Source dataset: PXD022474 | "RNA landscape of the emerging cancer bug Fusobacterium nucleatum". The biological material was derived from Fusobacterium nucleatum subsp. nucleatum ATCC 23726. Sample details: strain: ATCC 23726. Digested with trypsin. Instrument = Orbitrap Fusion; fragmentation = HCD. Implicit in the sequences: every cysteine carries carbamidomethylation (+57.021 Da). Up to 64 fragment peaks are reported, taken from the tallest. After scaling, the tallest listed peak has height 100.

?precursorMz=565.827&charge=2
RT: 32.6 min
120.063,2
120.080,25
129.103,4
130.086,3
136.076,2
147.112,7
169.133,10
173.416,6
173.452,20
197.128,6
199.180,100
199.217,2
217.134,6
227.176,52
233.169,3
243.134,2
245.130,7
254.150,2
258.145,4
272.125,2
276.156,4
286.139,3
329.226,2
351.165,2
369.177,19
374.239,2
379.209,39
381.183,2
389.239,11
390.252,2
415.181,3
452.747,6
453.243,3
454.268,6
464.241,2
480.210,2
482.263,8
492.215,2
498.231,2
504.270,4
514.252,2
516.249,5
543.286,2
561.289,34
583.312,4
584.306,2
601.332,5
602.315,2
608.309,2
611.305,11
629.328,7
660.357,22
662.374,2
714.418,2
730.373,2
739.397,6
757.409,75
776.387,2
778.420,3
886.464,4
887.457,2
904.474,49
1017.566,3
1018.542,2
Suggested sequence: IIFPVGDLEK
ID confidence: secure
Alternative assignments: none
Molecular formula: C54H87N11O15
Calculated monoisotopic mass: 1129.6383 Da
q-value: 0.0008
Protein match: tRNA-specific 2-thiouridylase MnmA 1 (mnmA1, Q8R5X3)
Location: 168-177
Measured neutral mass: 1129.639 Da
Assignments:
* 199.180 = a2
* 757.409 = y7
* 227.176 = b2
* 904.474 = y8
* 379.209 = y7++
* 561.289 = y5
* 120.080 = imm(F)
* 660.357 = y6
* 369.177 = int(PVGD)
* 611.305 = int(PVGDLE)
* 389.239 = y3
* 169.133 = int(PV-CO)
* 482.263 = int(PVGDL)
* 245.130 = int(FP)
* 147.112 = y1
* 739.397 = y7-H2O
* 197.128 = int(PV)
* 452.747 = y8++
* 217.134 = int(FP-CO)
* 504.270 = y4
* 129.103 = y1-H2O
* 276.156 = y2
* 886.464 = y8-H2O
* 258.145 = y2-H2O
* 286.139 = int(GDL)
* 1017.566 = y9
* 415.181 = int(GDLE)
* 130.086 = y1-NH3
* 254.150 = int(PVG)
* 243.134 = int(LE)
* 272.125 = int(VGD)
* 887.457 = y8-NH3
* 374.239 = b3
* 543.286 = y5-H2O